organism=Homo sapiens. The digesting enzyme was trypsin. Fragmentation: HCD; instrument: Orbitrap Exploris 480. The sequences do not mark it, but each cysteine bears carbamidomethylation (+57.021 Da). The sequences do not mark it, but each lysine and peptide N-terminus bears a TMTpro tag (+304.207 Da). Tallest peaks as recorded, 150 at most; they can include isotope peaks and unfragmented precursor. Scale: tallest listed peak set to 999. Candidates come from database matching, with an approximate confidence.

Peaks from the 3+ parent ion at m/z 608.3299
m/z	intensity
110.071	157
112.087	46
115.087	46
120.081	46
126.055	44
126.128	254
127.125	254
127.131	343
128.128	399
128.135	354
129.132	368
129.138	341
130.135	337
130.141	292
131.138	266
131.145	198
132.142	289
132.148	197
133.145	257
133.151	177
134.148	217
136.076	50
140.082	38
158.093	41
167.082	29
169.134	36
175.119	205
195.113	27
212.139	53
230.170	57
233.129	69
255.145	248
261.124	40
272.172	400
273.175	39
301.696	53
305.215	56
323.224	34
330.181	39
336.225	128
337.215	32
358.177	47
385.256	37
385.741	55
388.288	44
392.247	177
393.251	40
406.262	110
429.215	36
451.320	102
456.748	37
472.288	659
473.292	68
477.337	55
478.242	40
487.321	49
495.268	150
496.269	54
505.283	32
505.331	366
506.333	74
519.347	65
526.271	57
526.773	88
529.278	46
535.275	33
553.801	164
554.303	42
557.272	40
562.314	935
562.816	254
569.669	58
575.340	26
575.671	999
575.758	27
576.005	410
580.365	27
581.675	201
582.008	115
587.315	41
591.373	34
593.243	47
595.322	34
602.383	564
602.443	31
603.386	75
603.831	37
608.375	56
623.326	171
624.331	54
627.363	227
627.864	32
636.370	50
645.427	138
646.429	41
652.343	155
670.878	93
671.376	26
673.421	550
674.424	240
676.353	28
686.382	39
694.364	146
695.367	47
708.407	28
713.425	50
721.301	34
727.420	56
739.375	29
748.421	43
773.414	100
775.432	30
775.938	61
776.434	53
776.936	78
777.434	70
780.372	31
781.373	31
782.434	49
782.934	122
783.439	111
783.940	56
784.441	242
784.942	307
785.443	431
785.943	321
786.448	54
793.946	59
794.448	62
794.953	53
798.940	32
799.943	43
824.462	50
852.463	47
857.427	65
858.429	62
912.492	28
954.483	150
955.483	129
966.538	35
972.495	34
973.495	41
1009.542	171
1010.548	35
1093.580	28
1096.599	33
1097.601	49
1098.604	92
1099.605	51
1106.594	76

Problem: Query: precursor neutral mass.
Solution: Applying (m/z − 1.00728) × 3 yields 1821.968 Da.

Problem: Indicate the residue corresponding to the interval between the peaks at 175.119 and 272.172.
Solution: The two peaks differ by 97.053; this matches proline (P), residue mass 97.053.

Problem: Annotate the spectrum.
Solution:
175.119 y1+
272.172 y2+
385.256 y3+
472.288 y4+
587.315 y5+
686.382 y6+
773.414 y7+
562.314 y10++
406.262 b1+
519.347 b2+
676.353 b9++
158.093 y1-NH3+
255.145 y2-NH3+
912.492 y8-NH3+
456.748 y8-NH3++
1009.542 y9-NH3+
1106.594 y10-NH3+
553.801 y10-NH3++
603.831 y11-H3PO4++
602.383 b3-H3PO4+
627.363 b9-H3PO4++
670.878 b10-H3PO4++
727.420 b11-H3PO4++
575.671 p-H3PO4+++
195.113 PP internal
652.343 PPRSVD internal
112.087 imm R-NH3
305.215 cleaved tag
126.128 reporter ion
127.125 reporter ion
127.131 reporter ion
128.128 reporter ion
128.135 reporter ion
129.132 reporter ion
129.138 reporter ion
130.135 reporter ion
130.141 reporter ion
131.138 reporter ion
131.145 reporter ion
132.142 reporter ion
132.148 reporter ion
133.145 reporter ion
133.151 reporter ion
134.148 reporter ion
273.175 y2+ 13C
473.292 y4+ 13C
554.303 y10-NH3++ 13C
562.816 y10++ 13C
576.005 p-H3PO4+++ 13C
603.386 b3-H3PO4+ 13C
627.864 b9-H3PO4++ 13C
671.376 b10-H3PO4++ 13C
1010.548 y9-NH3+ 13C

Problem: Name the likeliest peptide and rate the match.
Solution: TLT[+79.9663]PPRSVDSLPR, almost certain

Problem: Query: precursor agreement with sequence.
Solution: Taking 608.3298 as the calculated m/z, the error equals +0.2 ppm.

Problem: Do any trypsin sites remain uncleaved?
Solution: 1 missed, following R6.

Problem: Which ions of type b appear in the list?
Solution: b1, b2 and b9.

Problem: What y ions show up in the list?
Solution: y1, y2, y3, y4, y5, y6, y7 and y10.